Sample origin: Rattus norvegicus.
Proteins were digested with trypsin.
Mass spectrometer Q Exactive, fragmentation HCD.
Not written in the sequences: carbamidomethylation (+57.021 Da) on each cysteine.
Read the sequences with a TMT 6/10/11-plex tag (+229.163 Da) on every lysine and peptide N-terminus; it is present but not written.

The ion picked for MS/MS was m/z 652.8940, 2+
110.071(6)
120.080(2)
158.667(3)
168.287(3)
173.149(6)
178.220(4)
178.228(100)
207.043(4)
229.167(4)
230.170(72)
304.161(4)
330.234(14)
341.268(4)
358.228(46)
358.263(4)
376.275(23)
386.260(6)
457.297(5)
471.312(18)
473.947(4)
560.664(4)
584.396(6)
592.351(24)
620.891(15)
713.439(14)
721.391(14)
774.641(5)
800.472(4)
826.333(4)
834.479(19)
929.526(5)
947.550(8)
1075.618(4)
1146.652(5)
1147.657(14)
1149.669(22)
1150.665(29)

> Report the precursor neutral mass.
1303.773 Da, calculated as (m/z − 1.00728) × 2.

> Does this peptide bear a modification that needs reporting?
None to report.

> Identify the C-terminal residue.
Lysine (K).

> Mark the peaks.
- 230.170: intact tag
- 330.234: a1
- 358.228: b1
- 358.263: y1-H2O
- 376.275: y1
- 471.312: b2
- 584.396: b3
- 592.351: y3
- 713.439: b4
- 721.391: y4
- 800.472: b5
- 834.479: y5

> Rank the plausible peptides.
QILESEK (prob. 0.99)